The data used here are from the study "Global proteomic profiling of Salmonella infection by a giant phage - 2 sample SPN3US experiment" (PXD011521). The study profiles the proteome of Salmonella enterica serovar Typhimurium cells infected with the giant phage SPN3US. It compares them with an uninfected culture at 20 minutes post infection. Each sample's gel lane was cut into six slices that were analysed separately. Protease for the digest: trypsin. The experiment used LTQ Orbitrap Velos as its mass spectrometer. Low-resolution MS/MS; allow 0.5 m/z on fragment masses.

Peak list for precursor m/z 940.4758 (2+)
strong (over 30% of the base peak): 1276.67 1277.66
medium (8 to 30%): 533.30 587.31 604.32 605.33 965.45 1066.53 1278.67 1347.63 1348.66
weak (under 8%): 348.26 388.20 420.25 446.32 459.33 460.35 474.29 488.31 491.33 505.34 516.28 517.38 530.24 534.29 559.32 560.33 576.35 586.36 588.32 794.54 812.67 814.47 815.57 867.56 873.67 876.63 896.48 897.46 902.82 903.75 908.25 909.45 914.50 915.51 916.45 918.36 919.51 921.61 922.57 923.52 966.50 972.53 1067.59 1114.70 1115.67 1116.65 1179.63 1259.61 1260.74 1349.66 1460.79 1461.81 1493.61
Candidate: AGQYLAPITGNNYEAGLK (prob. 0.99)
Mods: none
Molecular formula: C84H130N22O27
Theoretical neutral mass: 1878.9476 Da
Precursor error: -5.6 ppm
Matched intensity: 78%
Bonds covered: 8 of 17
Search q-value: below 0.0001
Observed mass: 1878.937 Da
Order not shown by the fragments: A1-Q3, P7-I8, N11-E14, A15-K18
Assigned peaks:
m/z 388.20: y4+
m/z 965.45: y9+
m/z 1066.53: y10+
m/z 1276.67: y12+
m/z 1347.63: y13+
m/z 1460.79: y14+
m/z 812.67: y15++
m/z 420.25: b4+
m/z 533.30: b5+
m/z 604.32: b6+
m/z 814.47: b8+
m/z 915.51: b9+
m/z 972.53: b10+
m/z 1259.61: y12-NH3+
m/z 516.28: b5-NH3+
m/z 586.36: b6-H2O+
m/z 587.31: b6-NH3+
m/z 576.35: a6+
m/z 534.29: b5+ M+1
m/z 588.32: b6-NH3+ M+1
m/z 605.33: b6+ M+1
m/z 815.57: b8+ M+1
m/z 916.45: b9+ M+1
m/z 966.50: y9+ M+1
m/z 1067.59: y10+ M+1
m/z 1260.74: y12-NH3+ M+1
m/z 1277.66: y12+ M+1
m/z 1348.66: y13+ M+1
m/z 1461.81: y14+ M+1